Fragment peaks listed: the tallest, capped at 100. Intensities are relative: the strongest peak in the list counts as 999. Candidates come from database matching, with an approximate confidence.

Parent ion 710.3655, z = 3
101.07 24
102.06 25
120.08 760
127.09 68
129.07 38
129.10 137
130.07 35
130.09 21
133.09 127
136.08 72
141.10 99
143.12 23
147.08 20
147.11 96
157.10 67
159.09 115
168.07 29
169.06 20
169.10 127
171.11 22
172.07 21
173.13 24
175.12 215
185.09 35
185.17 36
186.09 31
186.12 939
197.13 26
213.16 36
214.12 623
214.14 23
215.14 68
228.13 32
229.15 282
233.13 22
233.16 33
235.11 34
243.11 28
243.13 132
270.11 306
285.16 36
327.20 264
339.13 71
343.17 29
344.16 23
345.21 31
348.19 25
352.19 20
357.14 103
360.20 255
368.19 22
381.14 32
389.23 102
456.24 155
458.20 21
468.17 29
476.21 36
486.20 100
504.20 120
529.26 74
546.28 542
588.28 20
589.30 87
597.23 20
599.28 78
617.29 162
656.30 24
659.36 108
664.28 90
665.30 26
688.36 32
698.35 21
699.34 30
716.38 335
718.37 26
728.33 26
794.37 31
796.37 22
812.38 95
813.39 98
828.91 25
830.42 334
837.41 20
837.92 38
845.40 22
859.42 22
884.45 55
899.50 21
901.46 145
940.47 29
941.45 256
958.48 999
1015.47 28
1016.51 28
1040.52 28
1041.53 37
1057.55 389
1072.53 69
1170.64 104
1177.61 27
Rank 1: NVLEPGDSFLVGANGIWGQR (0.99)
Monoisotopic mass: 2128.0702 Da
Share of listed intensity explained: 74%
Species: Homo sapiens
Identified fragments:
ion	m/z
y1	175.12
y3	360.20
y4	546.28
y5	659.36
y6	716.38
y7	830.42
y8	901.46
y9	958.48
y10	1057.55
y11	1170.64
b2	214.12
b3	327.20
b4	456.24
b8	812.38
b10	1072.53
y3-NH3	343.17
y4-NH3	529.26
y7-NH3	813.39
y10-NH3	1040.52
y16-NH3++	828.91
b8-H2O	794.37
a2	186.12
int GA	129.07
int VG-CO	129.10
int GI-CO	143.12
int VG	157.10
int GI	171.11
int NG	172.07
int VL-CO	185.17
int AN	186.09
int VL	213.16
int LE-CO	215.14
int VGA	228.13
int SF	235.11
int GAN	243.11
int LE	243.13
int PGD	270.11
int NGI	285.16
int SFL	348.19
int PGDS	357.14
int PGDSFL	617.29
immonium Q	101.07
immonium E	102.06
immonium F	120.08
immonium W	159.09

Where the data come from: The sample comes from Homo sapiens. Recorded for this sample: material: liver tissue; method: LC-MS/MS, Q Exactive HF. The fragmentation method was HCD.